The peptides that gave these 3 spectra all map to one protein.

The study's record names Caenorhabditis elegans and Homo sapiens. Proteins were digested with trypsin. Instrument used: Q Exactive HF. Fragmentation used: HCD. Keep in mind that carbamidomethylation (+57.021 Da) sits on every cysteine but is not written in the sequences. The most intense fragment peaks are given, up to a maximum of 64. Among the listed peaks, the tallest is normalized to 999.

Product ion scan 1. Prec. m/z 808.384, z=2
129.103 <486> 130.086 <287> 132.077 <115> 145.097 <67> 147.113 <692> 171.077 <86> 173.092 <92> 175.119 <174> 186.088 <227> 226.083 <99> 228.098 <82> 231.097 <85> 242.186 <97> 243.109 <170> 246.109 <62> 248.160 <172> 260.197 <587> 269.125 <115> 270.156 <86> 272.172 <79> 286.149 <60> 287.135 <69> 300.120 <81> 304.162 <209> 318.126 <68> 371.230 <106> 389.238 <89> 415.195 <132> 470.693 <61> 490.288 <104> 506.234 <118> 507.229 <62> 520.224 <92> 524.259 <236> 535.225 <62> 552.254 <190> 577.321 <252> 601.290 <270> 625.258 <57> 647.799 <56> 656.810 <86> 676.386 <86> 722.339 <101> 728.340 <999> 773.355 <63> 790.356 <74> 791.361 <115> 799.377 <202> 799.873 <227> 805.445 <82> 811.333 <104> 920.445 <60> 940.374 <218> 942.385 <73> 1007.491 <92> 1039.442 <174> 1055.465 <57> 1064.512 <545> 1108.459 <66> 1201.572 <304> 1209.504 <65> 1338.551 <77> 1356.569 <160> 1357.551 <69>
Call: ATNQHGSDEVSTELK
Certainty: 99%
Runners-up: none in contention
Interpreted peaks: y1 = 147.113, y2 = 260.197, y10 = 1064.512, y1-H2O = 129.103, y11 = 1201.572, y1-NH3 = 130.086, y11^2 = 601.290, y5 = 577.321, a5 = 524.259, precursor-NH3^2 = 799.873, b9 = 940.374, precursor-H2O^2 = 799.377, b5 = 552.254, b10 = 1039.442, internal NQ = 243.109, b13 = 1356.569, b4 = 415.195, b3-H2O = 269.125, y3-H2O = 371.230, b8 = 811.333, y4 = 490.288, y13^2 = 722.339, y2-H2O = 242.186, y9 = 1007.491, b10^2 = 520.224, b2 = 173.092, y3 = 389.238, y6 = 676.386, y12-NH3^2 = 656.810, internal TE = 231.097, b13-H2O = 1338.551, b3 = 287.135, a2 = 145.097, b11-H2O = 1108.459, b12-H2O = 1209.504, b5-NH3 = 535.225, b9^2 = 470.693

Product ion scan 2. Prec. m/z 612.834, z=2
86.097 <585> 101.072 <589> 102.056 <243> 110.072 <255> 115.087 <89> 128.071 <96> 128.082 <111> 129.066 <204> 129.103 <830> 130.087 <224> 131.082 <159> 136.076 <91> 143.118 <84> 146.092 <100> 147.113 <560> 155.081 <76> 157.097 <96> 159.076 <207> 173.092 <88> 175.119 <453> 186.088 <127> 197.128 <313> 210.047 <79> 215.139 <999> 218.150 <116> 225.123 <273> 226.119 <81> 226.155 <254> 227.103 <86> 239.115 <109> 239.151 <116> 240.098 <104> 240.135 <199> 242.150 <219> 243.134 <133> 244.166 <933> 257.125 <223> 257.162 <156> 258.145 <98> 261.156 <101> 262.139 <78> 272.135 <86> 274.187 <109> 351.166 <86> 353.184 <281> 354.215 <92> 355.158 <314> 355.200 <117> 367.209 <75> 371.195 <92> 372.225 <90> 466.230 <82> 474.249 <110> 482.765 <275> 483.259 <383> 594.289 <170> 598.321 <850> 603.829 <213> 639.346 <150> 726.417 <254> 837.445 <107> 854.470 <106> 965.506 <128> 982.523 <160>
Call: EIQQKPEQPK
Certainty: 99%
Runners-up: none in contention
Interpreted peaks: a2 = 215.139, y2 = 244.166, y5 = 598.321, y1-H2O = 129.103, imm. Q = 101.072, imm. L/I = 86.097, y1 = 147.113, y4-H2O = 483.259, b3-H2O = 353.184, y8-H2O^2 = 482.765, b2-H2O = 225.123, y2-H2O = 226.155, y6 = 726.417, a1 = 102.056, y1-NH3 = 130.087, internal QQ = 257.125, internal IQ = 242.150, precursor-H2O^2 = 603.829, y8 = 982.523, internal QK = 257.162, b2 = 243.134, y8-NH3 = 965.506, y3-NH3 = 355.200, y7-NH3 = 837.445, y7 = 854.470, y3-H2O = 354.215, b3 = 371.195, y3 = 372.225, internal PE = 227.103, internal QP = 226.119

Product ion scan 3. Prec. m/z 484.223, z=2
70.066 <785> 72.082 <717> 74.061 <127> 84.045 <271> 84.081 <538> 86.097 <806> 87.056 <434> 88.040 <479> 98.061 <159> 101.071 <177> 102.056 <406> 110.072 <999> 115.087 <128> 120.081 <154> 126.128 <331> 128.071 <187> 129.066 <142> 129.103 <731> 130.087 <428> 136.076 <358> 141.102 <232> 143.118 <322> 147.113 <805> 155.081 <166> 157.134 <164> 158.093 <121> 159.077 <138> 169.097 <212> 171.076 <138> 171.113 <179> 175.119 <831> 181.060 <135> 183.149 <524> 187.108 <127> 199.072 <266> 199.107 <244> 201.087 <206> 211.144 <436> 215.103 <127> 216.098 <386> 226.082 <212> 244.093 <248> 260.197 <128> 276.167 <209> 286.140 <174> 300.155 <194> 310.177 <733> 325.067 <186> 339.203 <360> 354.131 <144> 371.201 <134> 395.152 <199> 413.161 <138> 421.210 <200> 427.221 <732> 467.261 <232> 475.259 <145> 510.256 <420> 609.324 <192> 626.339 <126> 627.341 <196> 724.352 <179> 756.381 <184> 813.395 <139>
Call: NEDVAEYK
Certainty: 99%
Runners-up: none in contention
Interpreted peaks: y1 = 147.113, y2 = 310.177, y1-H2O = 129.103, imm. V = 72.082, imm. K-NH3 = 84.081, imm. D = 88.040, a1 = 87.056, y1-NH3 = 130.087, y4 = 510.256, imm. E = 102.056, a2 = 216.098, imm. Y = 136.076, imm. E-H2O = 84.045, b2 = 244.093, b2-H2O = 226.082, y3-H2O = 421.210, internal VAE = 300.155, y5 = 609.324, y6 = 724.352, internal DVA = 286.140

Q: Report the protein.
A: Kettin homolog (ketn-1, V6CLP5, Caenorhabditis elegans).